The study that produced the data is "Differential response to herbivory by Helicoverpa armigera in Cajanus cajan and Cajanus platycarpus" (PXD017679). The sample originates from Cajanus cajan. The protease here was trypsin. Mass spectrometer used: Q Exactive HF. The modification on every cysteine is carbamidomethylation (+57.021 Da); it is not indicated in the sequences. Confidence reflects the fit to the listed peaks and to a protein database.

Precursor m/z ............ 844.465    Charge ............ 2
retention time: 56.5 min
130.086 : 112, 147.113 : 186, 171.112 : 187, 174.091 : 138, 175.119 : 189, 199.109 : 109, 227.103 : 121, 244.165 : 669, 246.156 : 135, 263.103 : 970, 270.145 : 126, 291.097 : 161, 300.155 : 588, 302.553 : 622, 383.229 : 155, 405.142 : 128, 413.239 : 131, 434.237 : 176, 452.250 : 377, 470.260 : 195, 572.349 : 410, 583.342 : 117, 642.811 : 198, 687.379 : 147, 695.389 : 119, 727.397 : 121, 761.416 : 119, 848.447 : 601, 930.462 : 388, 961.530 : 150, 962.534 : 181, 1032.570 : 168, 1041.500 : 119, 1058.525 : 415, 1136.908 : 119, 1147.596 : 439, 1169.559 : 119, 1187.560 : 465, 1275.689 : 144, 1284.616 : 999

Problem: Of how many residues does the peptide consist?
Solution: It has 17 residues.

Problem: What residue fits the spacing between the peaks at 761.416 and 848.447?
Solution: Measured gap 87.031 versus residue mass 87.032: a match to serine (S).

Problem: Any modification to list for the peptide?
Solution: No modifications to list.

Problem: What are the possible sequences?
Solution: LGELKDAISGGSTQAIK
P(correct): 99%

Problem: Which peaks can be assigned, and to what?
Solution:
- y1-NH3+, 130.086
- y1+, 147.113
- b2+, 171.112
- b3+, 300.155
- b4+, 413.239
- b7+, 727.397
- y8+, 761.416
- y9+, 848.447
- y10+, 961.530
- y10+ isotope, 962.534
- y11+, 1032.570
- y12+, 1147.596
- y13+, 1275.689

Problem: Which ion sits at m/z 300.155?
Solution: m/z 300.155 represents b3+, namely the first 3 residues (LGE), charge 1+.

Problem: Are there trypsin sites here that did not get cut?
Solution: Cleavage was missed after K5, for a total of 1.